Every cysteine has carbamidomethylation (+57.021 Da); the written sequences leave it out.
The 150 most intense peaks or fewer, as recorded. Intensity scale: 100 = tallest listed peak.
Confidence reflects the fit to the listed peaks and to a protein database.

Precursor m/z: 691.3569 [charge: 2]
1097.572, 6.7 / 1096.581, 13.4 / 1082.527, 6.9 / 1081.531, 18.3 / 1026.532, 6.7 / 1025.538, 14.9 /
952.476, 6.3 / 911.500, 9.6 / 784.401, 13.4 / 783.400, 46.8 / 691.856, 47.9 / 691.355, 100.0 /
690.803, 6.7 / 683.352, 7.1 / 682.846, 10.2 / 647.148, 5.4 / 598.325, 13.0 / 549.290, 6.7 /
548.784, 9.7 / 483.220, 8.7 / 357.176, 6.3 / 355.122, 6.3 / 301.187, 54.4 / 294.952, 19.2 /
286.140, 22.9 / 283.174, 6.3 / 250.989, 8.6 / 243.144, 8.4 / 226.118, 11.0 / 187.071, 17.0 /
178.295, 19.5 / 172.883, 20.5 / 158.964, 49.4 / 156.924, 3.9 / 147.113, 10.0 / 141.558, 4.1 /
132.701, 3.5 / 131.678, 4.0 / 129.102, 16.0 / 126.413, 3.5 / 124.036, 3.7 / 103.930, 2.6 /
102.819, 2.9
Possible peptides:
* GEVANKPQQEPGK, 99%
Mods: none | Molecular formula: C58H96N18O21 | Monoisotopic mass: 1380.6997 Da | Precursor error: -0.4 ppm | Cleavages seen: 8 of 12 | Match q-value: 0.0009 | Residues the ladder does not order: G1-E2, P7-Q9, P11-G12
Labelled peaks: y(1)-H2O+ (129.102), y(1)+ (147.113), b(2)+ (187.071), PQ internal (226.118), NK internal (243.144), y(3)-H2O+ (283.174), b(3)+ (286.140), y(3)+ (301.187), b(4)+ (357.176), PQQE internal (483.220), y(10)++ (548.784), y(10)++ iso1 (549.290), y(11)++ (598.325), precursor-NH3++ (682.846), precursor-NH3++ iso1 (683.352), precursor++ (691.355), precursor++ iso1 (691.856), y(7)+ (783.400), y(7)+ iso1 (784.401), y(8)+ (911.500), b(9)+ (952.476), y(9)+ (1025.538), b(10)+ (1081.531), b(10)+ iso1 (1082.527), y(10)+ (1096.581)

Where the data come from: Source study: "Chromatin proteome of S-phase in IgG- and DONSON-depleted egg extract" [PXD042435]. Species sampled: Xenopus laevis. Conditions of this sample: material: egg extract replicating chromatin; fraction: band 06. enzyme=trypsin. The spectra were recorded on Orbitrap Fusion Lumos.